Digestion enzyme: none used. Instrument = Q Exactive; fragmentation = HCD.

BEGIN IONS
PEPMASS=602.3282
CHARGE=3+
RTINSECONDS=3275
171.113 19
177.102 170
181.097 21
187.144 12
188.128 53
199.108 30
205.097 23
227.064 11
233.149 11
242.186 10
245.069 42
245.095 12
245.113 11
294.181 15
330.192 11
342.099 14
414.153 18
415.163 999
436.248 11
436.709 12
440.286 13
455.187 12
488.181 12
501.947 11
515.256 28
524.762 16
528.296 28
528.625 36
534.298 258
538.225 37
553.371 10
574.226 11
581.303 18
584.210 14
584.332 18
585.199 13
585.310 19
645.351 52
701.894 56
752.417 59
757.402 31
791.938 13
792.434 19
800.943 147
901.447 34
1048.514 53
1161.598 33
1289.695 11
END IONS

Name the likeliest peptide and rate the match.
GFPTIKIFGSNKNRPE (prob. 0.99)

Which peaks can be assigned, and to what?
245.113 y2 | 515.256 y4 | 901.447 y8 | 1048.514 y9 | 524.762 y9(2+) | 1161.598 y10 | 581.303 y10(2+) | 1289.695 y11 | 645.351 y11(2+) | 701.894 y12(2+) | 752.417 y13(2+) | 501.947 y13(3+) | 800.943 y14(2+) | 534.298 y14(3+) | 205.097 b2 | 791.938 y14-H2O(2+) | 792.434 y14-NH3(2+) | 177.102 a2 | 440.286 int PTIK | 553.371 int PTIKI